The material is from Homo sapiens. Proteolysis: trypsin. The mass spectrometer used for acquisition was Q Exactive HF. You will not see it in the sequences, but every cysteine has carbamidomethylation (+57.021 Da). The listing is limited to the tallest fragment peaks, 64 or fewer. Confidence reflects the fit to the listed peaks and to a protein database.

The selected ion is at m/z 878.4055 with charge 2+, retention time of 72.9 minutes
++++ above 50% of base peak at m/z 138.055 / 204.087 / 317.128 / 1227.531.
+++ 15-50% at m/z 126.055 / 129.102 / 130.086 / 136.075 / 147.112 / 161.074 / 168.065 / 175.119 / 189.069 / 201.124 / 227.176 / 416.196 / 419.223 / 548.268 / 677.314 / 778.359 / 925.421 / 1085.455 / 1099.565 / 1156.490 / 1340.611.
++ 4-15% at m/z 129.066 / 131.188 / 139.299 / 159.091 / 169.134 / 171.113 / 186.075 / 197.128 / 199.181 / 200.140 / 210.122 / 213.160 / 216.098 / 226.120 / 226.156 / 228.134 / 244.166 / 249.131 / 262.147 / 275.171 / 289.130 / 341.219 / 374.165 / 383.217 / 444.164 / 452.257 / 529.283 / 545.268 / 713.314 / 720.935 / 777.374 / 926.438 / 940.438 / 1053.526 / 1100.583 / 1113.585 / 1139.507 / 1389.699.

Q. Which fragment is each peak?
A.
* 147.11 = y1
* 275.17 = y2
* 419.22 = y4
* 548.27 = y5
* 677.31 = y6
* 778.36 = y7
* 925.42 = y8
* 1085.46 = y9
* 1156.49 = y10
* 1227.53 = y11
* 1340.61 = y12
* 189.07 = b2
* 317.13 = b3
* 416.20 = b4
* 529.28 = b5
* 129.10 = y1-H2O
* 130.09 = y1-NH3
* 161.07 = a2
* 289.13 = a3
* 200.14 = internal-QV-CO
* 213.16 = internal-VL
* 216.10 = internal-SQ
* 228.13 = internal-QV
* 341.22 = internal-QVL

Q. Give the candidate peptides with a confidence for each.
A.
1) GMQVLAACFTEEGSQK	firm, 99%

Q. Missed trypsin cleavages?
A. Missed sites: 0.